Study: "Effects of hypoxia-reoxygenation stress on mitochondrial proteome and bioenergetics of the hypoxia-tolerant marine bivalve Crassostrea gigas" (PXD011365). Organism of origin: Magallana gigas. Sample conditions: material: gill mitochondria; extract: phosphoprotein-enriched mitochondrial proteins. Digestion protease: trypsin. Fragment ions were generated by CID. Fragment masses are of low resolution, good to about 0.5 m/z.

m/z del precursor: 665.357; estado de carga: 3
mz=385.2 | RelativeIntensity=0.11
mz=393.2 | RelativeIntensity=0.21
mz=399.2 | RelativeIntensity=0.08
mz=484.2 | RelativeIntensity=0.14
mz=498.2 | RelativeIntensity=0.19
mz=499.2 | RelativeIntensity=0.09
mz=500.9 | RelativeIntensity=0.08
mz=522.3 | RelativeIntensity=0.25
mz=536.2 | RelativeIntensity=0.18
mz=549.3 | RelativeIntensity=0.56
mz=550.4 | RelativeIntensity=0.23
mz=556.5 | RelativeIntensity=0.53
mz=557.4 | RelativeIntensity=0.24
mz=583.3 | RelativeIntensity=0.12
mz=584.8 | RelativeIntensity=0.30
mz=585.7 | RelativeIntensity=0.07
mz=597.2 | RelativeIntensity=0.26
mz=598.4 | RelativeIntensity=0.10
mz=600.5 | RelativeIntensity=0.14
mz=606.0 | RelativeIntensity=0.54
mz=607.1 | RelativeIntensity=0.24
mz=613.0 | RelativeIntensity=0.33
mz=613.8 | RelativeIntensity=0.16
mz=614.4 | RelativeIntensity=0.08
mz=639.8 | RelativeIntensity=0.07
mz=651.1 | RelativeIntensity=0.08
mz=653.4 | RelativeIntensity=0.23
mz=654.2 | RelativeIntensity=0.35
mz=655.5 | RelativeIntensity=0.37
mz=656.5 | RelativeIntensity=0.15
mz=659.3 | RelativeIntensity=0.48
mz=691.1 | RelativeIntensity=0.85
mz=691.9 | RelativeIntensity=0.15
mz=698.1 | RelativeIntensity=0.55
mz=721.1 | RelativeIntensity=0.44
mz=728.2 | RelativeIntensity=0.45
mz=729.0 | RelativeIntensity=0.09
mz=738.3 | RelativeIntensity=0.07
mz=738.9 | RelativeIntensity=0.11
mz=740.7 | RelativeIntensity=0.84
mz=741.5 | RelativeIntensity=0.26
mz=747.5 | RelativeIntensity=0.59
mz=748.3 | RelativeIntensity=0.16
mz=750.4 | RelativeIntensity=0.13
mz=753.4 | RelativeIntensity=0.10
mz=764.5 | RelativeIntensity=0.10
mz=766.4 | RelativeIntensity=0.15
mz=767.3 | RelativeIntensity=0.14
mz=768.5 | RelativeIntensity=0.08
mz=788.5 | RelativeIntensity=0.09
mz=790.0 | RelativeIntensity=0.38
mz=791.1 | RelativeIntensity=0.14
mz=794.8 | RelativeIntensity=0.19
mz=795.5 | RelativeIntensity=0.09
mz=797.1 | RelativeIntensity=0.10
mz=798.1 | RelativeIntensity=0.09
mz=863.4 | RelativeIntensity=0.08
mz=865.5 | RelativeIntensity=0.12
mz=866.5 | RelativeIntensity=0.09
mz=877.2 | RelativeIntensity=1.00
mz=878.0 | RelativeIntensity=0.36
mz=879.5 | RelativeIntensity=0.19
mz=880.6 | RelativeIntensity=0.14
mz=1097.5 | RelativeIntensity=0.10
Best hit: QLC[Propionamide]VVAVLPHILDC[Carbamidomethyl]QSK - 90%
Chemical formula: C87H148N24O25S2; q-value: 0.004; Observed mass: 1993.049 Da; Order not fixed by the main ion series: Q1-L2, L12-D13, C14-K17
Fragment annotation: 522.3 is y4+, 750.4 is y6+, 863.4 is y7+, 500.9 is y8++, 1097.5 is y9+, 549.3 is y9++, 606.0 is y10++, 655.5 is y11++, 691.1 is y12++, 740.7 is y13++, 790.0 is y14++, 877.2 is y15++, 399.2 is b3-NH3+, 766.4 is b7-H2O+, 728.2 is b13-H2O++, 498.2 is b4-NH3+ or b9++, 659.3 is p-H2O+++